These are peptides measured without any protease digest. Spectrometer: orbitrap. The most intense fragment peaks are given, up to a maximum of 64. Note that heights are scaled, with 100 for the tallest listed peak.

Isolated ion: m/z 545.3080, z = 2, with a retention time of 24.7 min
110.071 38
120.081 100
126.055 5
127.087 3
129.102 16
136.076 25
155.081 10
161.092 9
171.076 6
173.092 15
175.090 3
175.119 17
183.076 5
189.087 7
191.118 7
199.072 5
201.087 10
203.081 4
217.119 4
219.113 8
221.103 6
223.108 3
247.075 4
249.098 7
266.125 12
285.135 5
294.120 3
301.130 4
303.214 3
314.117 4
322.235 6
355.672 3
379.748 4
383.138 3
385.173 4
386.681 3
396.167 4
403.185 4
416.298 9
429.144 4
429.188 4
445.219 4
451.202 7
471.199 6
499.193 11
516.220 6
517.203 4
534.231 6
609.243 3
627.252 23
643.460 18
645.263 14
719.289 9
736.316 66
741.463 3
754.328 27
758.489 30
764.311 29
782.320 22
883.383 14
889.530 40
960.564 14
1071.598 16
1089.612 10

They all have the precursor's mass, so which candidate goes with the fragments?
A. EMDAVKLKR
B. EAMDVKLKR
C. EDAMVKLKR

EAMDVKLKR, labeled B. Matched ions (b and y): 6 for A, 10 for B and 6 for C.

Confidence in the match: 0.99
Marked peaks:
| m/z | ion |
|---|---|
| 889.530 | y7 |
| 758.489 | y6 |
| 643.460 | y5 |
| 175.119 | y1 |
| 173.092 | a2 |
| 960.564 | y8 |
| 1089.612 | precursor |
| 201.087 | b2 |
| 416.298 | y3 |
| 322.235 | y5²⁺ |
| 183.076 | b2-H2O |
| 379.748 | y6²⁺ |
| 314.117 | b3-H2O |
| 429.144 | b4-H2O |
| 303.214 | y2 |
| 741.463 | y6-NH3 |